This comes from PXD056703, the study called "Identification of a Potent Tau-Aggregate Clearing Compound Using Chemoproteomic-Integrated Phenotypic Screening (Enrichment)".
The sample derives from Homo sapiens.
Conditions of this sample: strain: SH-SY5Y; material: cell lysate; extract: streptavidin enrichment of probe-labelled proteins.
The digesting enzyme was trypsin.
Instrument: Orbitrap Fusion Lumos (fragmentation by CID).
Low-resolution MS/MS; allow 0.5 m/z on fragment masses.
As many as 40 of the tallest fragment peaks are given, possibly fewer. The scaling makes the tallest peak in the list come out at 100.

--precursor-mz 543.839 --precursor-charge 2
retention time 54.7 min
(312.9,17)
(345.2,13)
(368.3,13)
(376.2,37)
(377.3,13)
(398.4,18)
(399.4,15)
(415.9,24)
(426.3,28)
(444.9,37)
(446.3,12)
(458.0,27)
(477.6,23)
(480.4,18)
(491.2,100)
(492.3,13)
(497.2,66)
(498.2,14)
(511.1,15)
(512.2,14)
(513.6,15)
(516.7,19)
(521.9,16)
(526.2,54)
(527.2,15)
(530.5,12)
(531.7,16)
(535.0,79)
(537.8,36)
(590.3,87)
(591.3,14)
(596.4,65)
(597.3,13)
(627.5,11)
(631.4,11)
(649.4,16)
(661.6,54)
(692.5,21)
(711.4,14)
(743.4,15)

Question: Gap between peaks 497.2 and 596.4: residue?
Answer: The spacing comes out at 99.2. That corresponds to valine (V), residue mass 99.1.

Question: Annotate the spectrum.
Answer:
376.2 y1 +K[TMT6plex]
491.2 y2 +D
590.3 y3 +V
661.6 y4 +A
444.9 y6++ +NL
426.3 b4
497.2 b5 +A
596.4 b6 +V
711.4 b7 +D
535.0 prec-H2O++
377.3 y1 isotope
492.3 y2 isotope
498.2 b5 isotope
591.3 y3 isotope
597.3 b6 isotope

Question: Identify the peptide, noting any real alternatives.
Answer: VVNLAVDK[TMT6plex]
How sure: high, 99%